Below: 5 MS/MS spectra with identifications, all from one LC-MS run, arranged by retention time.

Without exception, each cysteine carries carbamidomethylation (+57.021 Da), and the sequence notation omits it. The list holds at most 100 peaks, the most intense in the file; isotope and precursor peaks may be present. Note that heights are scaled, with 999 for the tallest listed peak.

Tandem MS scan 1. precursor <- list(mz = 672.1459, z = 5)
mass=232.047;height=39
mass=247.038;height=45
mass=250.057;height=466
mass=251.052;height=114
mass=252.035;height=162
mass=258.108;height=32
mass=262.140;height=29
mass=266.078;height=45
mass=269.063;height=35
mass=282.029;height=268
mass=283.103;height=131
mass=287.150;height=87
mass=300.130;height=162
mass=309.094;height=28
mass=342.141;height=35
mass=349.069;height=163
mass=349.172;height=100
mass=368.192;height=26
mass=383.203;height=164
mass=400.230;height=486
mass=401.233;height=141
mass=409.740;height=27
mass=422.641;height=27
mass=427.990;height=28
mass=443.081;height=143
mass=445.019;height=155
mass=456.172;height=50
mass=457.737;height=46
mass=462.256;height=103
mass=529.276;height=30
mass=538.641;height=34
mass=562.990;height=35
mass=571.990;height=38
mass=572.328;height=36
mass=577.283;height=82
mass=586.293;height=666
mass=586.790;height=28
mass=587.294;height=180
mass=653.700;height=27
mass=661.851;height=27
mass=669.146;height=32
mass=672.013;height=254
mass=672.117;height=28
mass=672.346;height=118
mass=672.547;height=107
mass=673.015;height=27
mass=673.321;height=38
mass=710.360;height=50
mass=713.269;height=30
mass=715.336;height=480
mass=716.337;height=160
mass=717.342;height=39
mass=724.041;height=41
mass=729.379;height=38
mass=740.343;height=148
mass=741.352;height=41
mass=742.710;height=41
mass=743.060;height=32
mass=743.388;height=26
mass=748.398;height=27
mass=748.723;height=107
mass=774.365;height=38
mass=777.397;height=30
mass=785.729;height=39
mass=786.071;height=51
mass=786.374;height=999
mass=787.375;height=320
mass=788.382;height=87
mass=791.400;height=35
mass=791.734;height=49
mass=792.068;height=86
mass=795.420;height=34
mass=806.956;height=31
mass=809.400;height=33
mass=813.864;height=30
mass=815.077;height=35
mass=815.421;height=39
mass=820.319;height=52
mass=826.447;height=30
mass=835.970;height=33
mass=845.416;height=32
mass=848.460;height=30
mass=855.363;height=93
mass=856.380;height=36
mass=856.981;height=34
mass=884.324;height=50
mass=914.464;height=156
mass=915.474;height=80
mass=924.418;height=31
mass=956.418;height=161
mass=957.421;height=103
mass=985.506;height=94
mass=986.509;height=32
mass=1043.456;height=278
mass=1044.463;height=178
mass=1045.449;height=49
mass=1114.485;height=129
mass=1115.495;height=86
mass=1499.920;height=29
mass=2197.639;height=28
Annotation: 400.230 -> y(3) +PQR | 529.276 -> y(4) +E | 586.293 -> y(5) +G | 715.336 -> y(6) +E | 786.374 -> y(7) +A | 914.464 -> y(8) +K | 457.737 -> y(8)++ | 985.506 -> y(9) +A | 813.864 -> y(16)++ | 729.379 -> b(19)+++ | 748.398 -> b(20)+++ +G | 791.400 -> b(21)+++ +E | 815.077 -> b(22)+++ +A | 383.203 -> y(3)-NH3 | 349.172 -> y(6)-H2O++ | 577.283 -> y(11)-H2O++ | 287.150 -> b(2)-NH3 | 806.956 -> b(13)-NH3++ | 856.981 -> b(14)-H2O++ | 258.108 -> int. GEA | 456.172 -> int. PEGGD | 401.233 -> y(3) M+1 | 587.294 -> y(5) M+1 | 716.337 -> y(6) M+1 | 717.342 -> y(6) M+2 | 787.375 -> y(7) M+1 | 788.382 -> y(7) M+2 | 791.734 -> b(21)+++ M+1 | 792.068 -> b(21)+++ M+2 | 915.474 -> y(8) M+1 | 986.509 -> y(9) M+1
Possible peptides:
1) FRRPFRPRPPPPQTPEGGDGEAKAEGEPQR (0.90)
Elemental formula: C146H226N48O44
Explained intensity: 48%
Bonds covered: 10 of 29
Observed mass: 3355.693 Da

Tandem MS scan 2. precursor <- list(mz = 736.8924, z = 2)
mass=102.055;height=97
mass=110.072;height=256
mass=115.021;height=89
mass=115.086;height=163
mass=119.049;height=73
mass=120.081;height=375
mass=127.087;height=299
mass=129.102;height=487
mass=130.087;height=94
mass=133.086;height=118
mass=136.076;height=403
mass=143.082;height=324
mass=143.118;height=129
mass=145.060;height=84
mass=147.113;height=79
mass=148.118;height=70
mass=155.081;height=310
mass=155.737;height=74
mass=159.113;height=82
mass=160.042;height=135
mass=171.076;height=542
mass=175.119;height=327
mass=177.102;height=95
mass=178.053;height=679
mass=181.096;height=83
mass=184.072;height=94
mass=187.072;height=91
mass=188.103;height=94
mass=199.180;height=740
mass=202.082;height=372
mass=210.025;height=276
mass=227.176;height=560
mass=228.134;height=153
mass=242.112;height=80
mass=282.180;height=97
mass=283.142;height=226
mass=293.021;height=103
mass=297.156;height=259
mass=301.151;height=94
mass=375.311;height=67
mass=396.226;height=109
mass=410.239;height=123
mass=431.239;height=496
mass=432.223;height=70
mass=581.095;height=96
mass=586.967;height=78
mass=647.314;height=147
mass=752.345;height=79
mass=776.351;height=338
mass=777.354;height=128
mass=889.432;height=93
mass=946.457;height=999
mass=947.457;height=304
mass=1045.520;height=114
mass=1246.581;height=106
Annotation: 175.119 -> y(1) +R | 431.239 -> y(3) +QQ | 647.314 -> y(5) +TD | 776.351 -> y(6) +E | 889.432 -> y(7) +I | 946.457 -> y(8) +G | 1045.520 -> y(9) +V | 1246.581 -> y(11) +NS | 227.176 -> b(2) +IL | 410.239 -> b(4)-H2O | 199.180 -> a(2) | 283.142 -> int. NSV-H2O | 301.151 -> int. NSV | 102.055 -> imm. E | 777.354 -> y(6) M+1 | 947.457 -> y(8) M+1
Possible peptides:
1) ILNSVGIETDQQR (0.99)
Elemental formula: C61H105N19O23
Explained intensity: 41%
Bonds covered: 8 of 12
Observed mass: 1471.770 Da

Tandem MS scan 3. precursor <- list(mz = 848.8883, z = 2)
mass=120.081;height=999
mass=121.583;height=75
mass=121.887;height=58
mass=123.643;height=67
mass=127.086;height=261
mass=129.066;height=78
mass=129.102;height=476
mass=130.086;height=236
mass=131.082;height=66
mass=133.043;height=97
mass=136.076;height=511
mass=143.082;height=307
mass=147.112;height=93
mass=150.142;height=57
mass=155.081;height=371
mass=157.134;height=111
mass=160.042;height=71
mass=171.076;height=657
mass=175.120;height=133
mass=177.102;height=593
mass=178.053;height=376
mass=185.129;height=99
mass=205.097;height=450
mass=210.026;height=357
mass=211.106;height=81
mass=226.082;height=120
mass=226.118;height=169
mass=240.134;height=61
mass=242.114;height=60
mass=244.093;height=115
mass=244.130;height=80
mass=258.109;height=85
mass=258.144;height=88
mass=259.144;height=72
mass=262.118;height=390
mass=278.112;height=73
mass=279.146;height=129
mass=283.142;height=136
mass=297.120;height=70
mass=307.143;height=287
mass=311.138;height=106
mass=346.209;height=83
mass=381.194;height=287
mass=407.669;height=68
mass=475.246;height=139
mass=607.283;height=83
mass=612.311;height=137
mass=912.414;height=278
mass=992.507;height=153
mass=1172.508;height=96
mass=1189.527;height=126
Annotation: 147.112 -> y(1) +K | 346.209 -> y(3) +AQ | 475.246 -> y(4) +E | 912.414 -> y(8) | 1189.527 -> y(10) +NY | 205.097 -> b(2) +GF | 262.118 -> b(3) +G | 129.102 -> y(1)-H2O | 130.086 -> y(1)-NH3 | 258.144 -> y(2)-NH3 | 1172.508 -> y(10)-NH3 | 177.102 -> a(2) | 278.112 -> int. NY | 120.081 -> imm. F | 136.076 -> imm. Y
Possible peptides:
1) GFGFVNYGNHEEAQK (0.98)
Elemental formula: C76H105N21O24
Explained intensity: 46%
Bonds covered: 7 of 14
Observed mass: 1695.762 Da

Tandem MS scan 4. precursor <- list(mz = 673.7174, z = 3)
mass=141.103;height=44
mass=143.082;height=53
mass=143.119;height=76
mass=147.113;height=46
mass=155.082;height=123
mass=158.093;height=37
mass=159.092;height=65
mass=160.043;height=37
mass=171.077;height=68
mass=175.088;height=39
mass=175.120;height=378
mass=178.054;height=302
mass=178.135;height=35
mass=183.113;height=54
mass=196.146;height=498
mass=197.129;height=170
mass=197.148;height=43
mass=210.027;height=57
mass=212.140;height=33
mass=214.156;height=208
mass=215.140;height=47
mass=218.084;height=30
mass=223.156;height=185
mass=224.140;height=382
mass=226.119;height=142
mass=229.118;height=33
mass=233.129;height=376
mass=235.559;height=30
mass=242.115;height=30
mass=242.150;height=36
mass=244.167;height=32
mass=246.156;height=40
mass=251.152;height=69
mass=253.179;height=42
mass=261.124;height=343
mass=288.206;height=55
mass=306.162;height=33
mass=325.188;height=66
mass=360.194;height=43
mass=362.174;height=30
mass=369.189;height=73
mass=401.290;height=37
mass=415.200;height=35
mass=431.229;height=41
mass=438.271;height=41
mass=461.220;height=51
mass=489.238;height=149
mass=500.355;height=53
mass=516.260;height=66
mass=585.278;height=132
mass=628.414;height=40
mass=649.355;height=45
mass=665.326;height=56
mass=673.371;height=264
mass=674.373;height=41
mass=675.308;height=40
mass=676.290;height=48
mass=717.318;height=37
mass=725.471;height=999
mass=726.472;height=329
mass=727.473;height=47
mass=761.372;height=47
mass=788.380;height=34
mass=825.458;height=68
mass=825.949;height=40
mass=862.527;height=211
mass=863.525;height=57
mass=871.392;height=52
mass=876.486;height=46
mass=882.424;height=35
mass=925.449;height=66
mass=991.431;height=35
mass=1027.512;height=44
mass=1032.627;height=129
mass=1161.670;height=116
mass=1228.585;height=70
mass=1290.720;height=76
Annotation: 175.120 -> y(1) +R | 288.206 -> y(2) +I | 401.290 -> y(3) +I | 500.355 -> y(4) +V | 628.414 -> y(5) +Q | 725.471 -> y(6) +P | 862.527 -> y(7) +H | 1032.627 -> y(9) +GL | 1161.670 -> y(10) +E | 1290.720 -> y(11) +E | 825.458 -> y(14)++ +PYV | 242.150 -> b(2) +QL | 158.093 -> y(1)-NH3 | 224.140 -> b(2)-H2O | 1027.512 -> b(9)-NH3 | 214.156 -> a(2) | 325.188 -> int. PQV | 360.194 -> int. PYV | 438.271 -> int. PQVI | 489.238 -> int. PYVE | 726.472 -> y(6) M+1 | 727.473 -> y(6) M+2 | 863.525 -> y(7) M+1
Possible peptides:
1) QLKPYVEEGLHPQVIIR (0.99)
Elemental formula: C93H151N25O25
Explained intensity: 44%
Bonds covered: 12 of 16
Observed mass: 2018.130 Da

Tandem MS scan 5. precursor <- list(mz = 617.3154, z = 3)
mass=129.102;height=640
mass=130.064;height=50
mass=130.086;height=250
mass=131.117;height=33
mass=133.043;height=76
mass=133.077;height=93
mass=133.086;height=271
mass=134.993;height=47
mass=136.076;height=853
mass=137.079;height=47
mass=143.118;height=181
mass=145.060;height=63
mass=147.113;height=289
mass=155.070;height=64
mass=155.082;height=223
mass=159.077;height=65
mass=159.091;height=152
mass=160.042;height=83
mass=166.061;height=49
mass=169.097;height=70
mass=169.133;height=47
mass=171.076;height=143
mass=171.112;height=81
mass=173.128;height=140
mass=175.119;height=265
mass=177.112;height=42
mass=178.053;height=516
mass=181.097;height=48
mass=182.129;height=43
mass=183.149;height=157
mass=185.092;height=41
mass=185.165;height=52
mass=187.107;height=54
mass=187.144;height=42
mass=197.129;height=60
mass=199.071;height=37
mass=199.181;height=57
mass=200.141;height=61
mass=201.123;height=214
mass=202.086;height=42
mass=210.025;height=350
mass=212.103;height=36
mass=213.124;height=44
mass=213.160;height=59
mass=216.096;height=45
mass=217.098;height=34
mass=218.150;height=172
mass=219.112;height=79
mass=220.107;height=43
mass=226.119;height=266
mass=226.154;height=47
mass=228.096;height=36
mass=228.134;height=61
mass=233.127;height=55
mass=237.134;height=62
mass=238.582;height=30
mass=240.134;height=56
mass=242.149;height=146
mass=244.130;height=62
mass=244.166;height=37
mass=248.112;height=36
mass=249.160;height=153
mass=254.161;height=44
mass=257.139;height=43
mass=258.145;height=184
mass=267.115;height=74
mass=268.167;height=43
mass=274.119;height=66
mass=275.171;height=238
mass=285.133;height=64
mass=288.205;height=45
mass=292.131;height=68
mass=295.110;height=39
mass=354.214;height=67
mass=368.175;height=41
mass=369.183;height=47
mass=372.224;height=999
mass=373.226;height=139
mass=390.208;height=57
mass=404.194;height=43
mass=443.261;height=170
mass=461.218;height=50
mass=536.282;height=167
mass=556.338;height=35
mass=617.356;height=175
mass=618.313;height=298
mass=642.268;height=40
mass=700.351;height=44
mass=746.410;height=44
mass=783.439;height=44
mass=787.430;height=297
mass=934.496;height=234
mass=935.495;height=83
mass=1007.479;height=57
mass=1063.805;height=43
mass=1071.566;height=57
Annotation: 147.113 -> y(1) +K | 218.150 -> y(2) +A | 275.171 -> y(3) +G | 372.224 -> y(4) +P | 443.261 -> y(5) +A | 787.430 -> y(9) | 934.496 -> y(10) +F | 1071.566 -> y(11) +H | 536.282 -> y(11)++ | 145.060 -> b(2) +SG | 258.145 -> b(3) +L | 129.102 -> y(1)-H2O | 130.086 -> y(1)-NH3 | 200.141 -> y(2)-H2O | 201.123 -> y(2)-NH3 | 354.214 -> y(4)-H2O | 240.134 -> b(3)-H2O | 226.119 -> int. APG | 274.119 -> int. FGS-H2O | 292.131 -> int. FGS | 368.175 -> int. MVH | 136.076 -> imm. Y | 137.079 -> imm. Y M+1 | 373.226 -> y(4) M+1 | 935.495 -> y(10) M+1
Possible peptides:
1) SGLQYMVHFGSSLAPGAK (0.99)
Elemental formula: C83H128N22O24S
Explained intensity: 49%
Bonds covered: 10 of 17
Observed mass: 1848.924 Da

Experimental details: The sample derives from Xenopus laevis. The study isolates L-bodies, RNA-protein condensates involved in RNA localization in Xenopus oocytes, and characterizes their proteome. Cross-linked stage II oocyte lysate was separated by size-exclusion chromatography, and void-volume fraction pools were immunoprecipitated with antibodies against an hnRNP protein or Staufen, or with control IgG, for LC-MS/MS. Formaldehyde cross-linked oocyte lysate, Sephacryl S400 size-exclusion, immunoprecipitation of void fractions, tryptic digestion, C18 Sep-Pak desalting; 90 min reversed-phase C18 gradient on Agilent 1200 HPLC with Q Exactive Plus. Digested with trypsin.